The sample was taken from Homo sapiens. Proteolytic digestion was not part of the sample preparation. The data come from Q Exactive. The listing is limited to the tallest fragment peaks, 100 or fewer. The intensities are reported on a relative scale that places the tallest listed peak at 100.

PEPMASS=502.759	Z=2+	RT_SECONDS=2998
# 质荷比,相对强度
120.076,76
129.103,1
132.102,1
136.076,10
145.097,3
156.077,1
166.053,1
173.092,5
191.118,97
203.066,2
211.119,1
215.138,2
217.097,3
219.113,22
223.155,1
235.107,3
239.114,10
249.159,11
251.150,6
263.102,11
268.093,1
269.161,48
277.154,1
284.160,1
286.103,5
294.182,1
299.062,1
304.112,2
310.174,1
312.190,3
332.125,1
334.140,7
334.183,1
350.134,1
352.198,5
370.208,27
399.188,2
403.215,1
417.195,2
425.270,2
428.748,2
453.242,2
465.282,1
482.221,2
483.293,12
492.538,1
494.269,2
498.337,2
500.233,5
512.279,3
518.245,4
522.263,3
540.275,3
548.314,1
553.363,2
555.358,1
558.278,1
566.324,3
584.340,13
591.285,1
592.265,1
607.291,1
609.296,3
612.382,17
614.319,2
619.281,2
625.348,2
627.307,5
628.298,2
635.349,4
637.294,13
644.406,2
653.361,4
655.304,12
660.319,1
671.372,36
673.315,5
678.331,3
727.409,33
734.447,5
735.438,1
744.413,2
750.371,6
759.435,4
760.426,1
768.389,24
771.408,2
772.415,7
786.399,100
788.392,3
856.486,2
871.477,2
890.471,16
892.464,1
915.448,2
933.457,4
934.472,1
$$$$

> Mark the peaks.
132.102 y1 +L, 269.161 y2 +H, 370.208 y3 +T, 483.293 y4 +L, 584.340 y5 +T, 671.372 y6 +S, 786.399 y7 +D, 219.113 b2 +AF, 334.140 b3 +D, 251.150 y2-H2O, 352.198 y3-H2O, 465.282 y4-H2O, 566.324 y5-H2O, 653.361 y6-H2O, 768.389 y7-H2O, 191.118 a2, 203.066 DS internal, 211.119 TH-CO internal, 215.138 TL internal, 235.107 FD-CO internal, 239.114 TH internal, 263.102 FD internal, 286.103 DST-H2O internal, 304.112 DST internal, 332.125 FDS-H2O internal, 350.134 FDS internal, 417.195 DSTL internal, 453.242 TLTH internal

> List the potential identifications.
AFDSTLTHL (0.99)

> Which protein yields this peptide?
Capping protein, Arp2/3 and myosin-I linker protein 2 (CARMIL2, Q6F5E8), residues 333 to 341.